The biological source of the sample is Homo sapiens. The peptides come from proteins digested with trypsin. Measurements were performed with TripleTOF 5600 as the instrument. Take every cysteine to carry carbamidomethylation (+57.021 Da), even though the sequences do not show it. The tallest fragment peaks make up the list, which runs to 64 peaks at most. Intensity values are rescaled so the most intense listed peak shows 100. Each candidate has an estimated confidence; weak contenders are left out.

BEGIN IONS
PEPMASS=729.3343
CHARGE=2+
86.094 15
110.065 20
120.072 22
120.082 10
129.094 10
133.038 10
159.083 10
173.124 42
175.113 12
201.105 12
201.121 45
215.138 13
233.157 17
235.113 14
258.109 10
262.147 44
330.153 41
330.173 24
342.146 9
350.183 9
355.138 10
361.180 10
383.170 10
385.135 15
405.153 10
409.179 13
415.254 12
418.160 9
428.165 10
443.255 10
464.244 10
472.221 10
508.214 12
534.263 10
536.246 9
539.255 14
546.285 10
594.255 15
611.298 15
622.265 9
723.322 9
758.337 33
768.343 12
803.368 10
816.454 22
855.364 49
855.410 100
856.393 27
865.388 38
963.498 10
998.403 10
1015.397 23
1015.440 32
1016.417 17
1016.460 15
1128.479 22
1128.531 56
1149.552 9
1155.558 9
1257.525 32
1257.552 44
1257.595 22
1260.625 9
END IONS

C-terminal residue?
It is arginine (R).

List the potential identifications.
{"TVEICPFSFDSR": "confident"}

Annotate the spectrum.
ion	m/z
Imm-L/I	86.094
Imm-F	120.082
b(2)	201.121
y(2)	262.147
a(4)	415.254
b(4)	443.255
y(8) 2+	508.214
y(5)-NH3	594.255
y(6)	758.337
y(7)	855.410
y(8)-NH3	998.403
y(8)	1015.440
y(9)	1128.531
y(10)	1257.552

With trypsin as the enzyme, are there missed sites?
No.

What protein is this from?
Targeting protein for Xklp2 (TPX2, Q9ULW0), residues 532 to 543.